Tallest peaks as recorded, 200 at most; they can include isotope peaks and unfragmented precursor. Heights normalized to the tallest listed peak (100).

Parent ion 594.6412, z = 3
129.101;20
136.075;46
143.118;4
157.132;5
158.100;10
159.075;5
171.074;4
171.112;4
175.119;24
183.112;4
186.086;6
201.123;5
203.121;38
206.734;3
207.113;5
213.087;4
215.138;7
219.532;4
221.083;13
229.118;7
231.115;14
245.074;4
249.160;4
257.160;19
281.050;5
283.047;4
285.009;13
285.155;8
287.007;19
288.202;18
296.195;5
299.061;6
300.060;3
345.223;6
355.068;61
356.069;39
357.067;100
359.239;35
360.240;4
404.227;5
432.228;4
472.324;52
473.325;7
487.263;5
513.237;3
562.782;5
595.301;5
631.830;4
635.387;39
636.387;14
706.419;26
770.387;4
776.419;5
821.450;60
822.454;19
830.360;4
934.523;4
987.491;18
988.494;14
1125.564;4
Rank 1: AGGVFTDEAIDAYIALR, 99%
Mods: none
Chemical formula: C80H124N20O26
Monoisotopic mass: 1780.8996 Da
Precursor error: +1.2 ppm
Explained intensity: 46%
Bond coverage: 10 of 16
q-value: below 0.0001
From protein: Glutamine synthetase (glnA, P0A9C7)
Location: 431-447
Organism: Escherichia coli
Neutral mass: 1780.902 Da
Order not shown by the fragments: A1-G3, T6-I10
Assigned peaks:
136.075: imm. Y
175.119: y1
186.086: b3
201.123: int(ID-CO)
229.118: int(ID)
245.074: int(DE)
257.160: a4
285.155: b4
288.202: y2
359.239: y3
360.240: y3 iso1
404.227: a5
432.228: b5
472.324: y4
473.325: y4 iso1
635.387: y5
636.387: y5 iso1
706.419: y6
821.450: y7
822.454: y7 iso1
830.360: b9-H2O

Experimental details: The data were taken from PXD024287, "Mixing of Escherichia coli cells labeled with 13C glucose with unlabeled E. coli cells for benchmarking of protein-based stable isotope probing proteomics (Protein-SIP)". The sample was sourced from Escherichia coli. Proteins were proteolysed with trypsin. Instrument: Q Exactive Plus, HCD.